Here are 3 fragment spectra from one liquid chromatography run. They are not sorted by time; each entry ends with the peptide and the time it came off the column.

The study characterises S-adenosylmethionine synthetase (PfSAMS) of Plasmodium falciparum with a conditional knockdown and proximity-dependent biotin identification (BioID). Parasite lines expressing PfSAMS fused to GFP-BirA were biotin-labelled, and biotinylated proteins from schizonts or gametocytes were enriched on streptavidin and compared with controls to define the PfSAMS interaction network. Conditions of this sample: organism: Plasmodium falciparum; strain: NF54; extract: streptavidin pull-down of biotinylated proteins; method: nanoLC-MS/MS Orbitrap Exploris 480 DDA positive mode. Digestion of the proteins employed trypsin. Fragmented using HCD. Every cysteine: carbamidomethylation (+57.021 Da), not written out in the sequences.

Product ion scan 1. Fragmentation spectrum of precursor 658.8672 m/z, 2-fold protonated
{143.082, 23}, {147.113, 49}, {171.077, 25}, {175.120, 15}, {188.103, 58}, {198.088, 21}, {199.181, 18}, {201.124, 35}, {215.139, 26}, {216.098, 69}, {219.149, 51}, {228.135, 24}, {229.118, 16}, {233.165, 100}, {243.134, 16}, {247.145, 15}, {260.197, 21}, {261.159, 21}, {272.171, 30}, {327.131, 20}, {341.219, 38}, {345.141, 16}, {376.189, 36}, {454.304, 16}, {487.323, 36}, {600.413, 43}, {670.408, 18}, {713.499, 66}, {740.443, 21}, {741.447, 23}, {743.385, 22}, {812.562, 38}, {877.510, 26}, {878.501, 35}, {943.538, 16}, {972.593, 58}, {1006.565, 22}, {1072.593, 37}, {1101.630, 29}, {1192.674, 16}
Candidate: NTECVIINLIK 99%
What each peak is: 147.113 -> y1 | 260.197 -> y2 | 487.323 -> y4 | 600.413 -> y5 | 713.499 -> y6 | 812.562 -> y7 | 972.593 -> y8 | 1101.630 -> y9 | 216.098 -> b2 | 345.141 -> b3 | 198.088 -> b2-H2O | 327.131 -> b3-H2O | 188.103 -> a2 | 228.135 -> internal-IN | 341.219 -> internal-IIN | 454.304 -> internal-IINL
RT: 36.1 min

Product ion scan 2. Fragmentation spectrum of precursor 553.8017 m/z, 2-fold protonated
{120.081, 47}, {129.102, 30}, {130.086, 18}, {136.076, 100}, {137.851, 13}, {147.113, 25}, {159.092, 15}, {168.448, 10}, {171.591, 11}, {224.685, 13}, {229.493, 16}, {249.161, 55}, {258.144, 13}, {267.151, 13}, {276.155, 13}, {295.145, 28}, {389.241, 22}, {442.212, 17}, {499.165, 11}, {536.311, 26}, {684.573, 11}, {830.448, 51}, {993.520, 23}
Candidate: IYFFFLEK 99%
What each peak is: 147.113 -> y1 | 276.155 -> y2 | 389.241 -> y3 | 536.311 -> y4 | 830.448 -> y6 | 993.520 -> y7 | 129.102 -> y1-H2O | 130.086 -> y1-NH3 | 258.144 -> y2-H2O | 249.161 -> a2 | 267.151 -> internal-FF-CO | 295.145 -> internal-FF | 442.212 -> internal-FFF | 120.081 -> F immonium | 136.076 -> Y immonium
RT: 42.0 min

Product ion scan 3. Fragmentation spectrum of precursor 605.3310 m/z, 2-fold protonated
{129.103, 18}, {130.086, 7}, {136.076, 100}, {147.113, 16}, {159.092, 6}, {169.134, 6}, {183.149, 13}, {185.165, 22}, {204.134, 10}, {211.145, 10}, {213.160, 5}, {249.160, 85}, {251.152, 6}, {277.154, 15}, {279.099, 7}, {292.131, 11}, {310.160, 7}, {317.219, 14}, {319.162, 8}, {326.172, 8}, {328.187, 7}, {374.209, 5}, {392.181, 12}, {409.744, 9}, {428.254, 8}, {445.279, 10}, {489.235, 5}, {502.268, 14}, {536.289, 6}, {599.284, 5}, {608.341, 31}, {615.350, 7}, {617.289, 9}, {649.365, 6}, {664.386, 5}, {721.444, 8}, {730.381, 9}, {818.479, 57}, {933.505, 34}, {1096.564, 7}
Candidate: LYDPIYQLGK 99%
What each peak is: 147.113 -> y1 | 204.134 -> y2 | 317.219 -> y3 | 445.279 -> y4 | 608.341 -> y5 | 818.479 -> y7 | 409.744 -> y7^2 | 933.505 -> y8 | 1096.564 -> y9 | 277.154 -> b2 | 392.181 -> b3 | 489.235 -> b4 | 129.103 -> y1-H2O | 130.086 -> y1-NH3 | 428.254 -> y4-NH3 | 249.160 -> a2 | 183.149 -> internal-PI-CO | 211.145 -> internal-PI | 279.099 -> internal-YD | 292.131 -> internal-YQ | 326.172 -> internal-DPI | 374.209 -> internal-PIY | 502.268 -> internal-PIYQ | 615.350 -> internal-PIYQL | 136.076 -> Y immonium
RT: 31.8 min